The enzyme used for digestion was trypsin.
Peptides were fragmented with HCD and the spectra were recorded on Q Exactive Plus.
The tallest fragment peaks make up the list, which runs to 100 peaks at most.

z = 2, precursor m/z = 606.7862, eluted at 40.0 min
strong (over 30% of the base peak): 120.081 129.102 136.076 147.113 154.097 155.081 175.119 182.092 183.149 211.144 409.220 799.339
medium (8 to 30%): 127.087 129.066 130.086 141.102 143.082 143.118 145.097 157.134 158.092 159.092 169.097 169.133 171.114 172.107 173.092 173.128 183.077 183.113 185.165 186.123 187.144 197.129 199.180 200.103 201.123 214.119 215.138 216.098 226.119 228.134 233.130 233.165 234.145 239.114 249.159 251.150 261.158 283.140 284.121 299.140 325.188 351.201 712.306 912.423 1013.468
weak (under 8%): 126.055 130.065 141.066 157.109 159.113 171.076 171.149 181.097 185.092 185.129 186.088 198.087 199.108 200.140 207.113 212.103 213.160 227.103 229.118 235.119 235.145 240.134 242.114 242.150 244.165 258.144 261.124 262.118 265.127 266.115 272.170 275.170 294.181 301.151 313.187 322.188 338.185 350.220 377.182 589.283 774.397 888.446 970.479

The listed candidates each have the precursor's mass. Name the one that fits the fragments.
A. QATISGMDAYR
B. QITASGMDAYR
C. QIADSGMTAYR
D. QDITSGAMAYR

It is A, QATISGMDAYR. b and y ions that find a matching peak: 9 for A, 6 for B, 5 for C and 3 for D.

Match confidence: almost certain
Interpreted peaks: 175.12 is y1, 338.19 is y2, 409.22 is y3, 712.31 is y6, 799.34 is y7, 912.42 is y8, 1013.47 is y9, 200.10 is b2, 301.15 is b3, 157.11 is y1-H2O, 158.09 is y1-NH3, 182.09 is b2-H2O, 183.08 is b2-NH3, 283.14 is b3-H2O, 284.12 is b3-NH3, 172.11 is a2, 240.13 is int. ISG-H2O, 258.14 is int. ISG, 136.08 is Y immonium